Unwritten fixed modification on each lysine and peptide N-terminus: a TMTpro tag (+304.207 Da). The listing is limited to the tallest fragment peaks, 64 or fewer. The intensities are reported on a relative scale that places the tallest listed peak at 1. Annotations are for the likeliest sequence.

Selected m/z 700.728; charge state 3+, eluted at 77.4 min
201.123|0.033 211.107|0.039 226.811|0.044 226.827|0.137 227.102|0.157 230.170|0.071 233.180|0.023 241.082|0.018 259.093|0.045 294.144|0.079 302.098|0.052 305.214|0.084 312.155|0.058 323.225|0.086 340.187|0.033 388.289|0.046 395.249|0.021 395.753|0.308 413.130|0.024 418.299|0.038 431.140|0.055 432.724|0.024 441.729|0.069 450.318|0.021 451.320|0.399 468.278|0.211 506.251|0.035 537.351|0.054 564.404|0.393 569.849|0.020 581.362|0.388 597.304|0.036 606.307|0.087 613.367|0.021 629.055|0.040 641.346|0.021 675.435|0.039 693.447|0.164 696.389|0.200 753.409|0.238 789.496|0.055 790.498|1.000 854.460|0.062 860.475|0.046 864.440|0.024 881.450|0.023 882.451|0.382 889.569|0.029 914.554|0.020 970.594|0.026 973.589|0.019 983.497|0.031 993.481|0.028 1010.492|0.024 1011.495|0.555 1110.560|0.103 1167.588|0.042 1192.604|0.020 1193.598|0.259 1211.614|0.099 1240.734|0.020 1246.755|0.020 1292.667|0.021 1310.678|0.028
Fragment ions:
790.50,y4
1011.50,b6
451.32,y1
564.40,y2
581.36,b2
882.45,b5
395.75,y4++
1193.60,b8-H2O
753.41,b4
468.28,b1
696.39,b3
693.45,y3
227.10,int(PE)
1110.56,b7
1211.61,b8
305.21,tag ion
854.46,a5
431.14,int(N[Deamidated]GEE)
302.10,int(N[Deamidated]GE)
259.09,int(EE)
675.44,y3-H2O
201.12,int(VT)
340.19,int(PEL)
983.50,a6
889.57,y5
993.48,b6-H2O
1310.68,b9
864.44,b5-H2O
1292.67,b9-H2O
973.59,y6-NH3
241.08,int(EE-H2O)
Leading candidate: YLN[Deamidated]GEEVTVPELK
Assignment confidence: 0.99
Mods: deamidation on N3
Molecular formula: C83[13C]14H156N16[15N]4O30
Theoretical neutral mass: 2099.1647 Da
Share of listed intensity explained: 80%
Bond coverage: 12 of 12
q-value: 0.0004
Source protein: Elongation factor G 1 (fusA1, Q6MJ13)
Species: Bdellovibrio bacteriovorus
Neutral mass: 2099.162 Da

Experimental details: The digesting enzyme was trypsin. The experiment used Orbitrap Fusion Lumos as its mass spectrometer.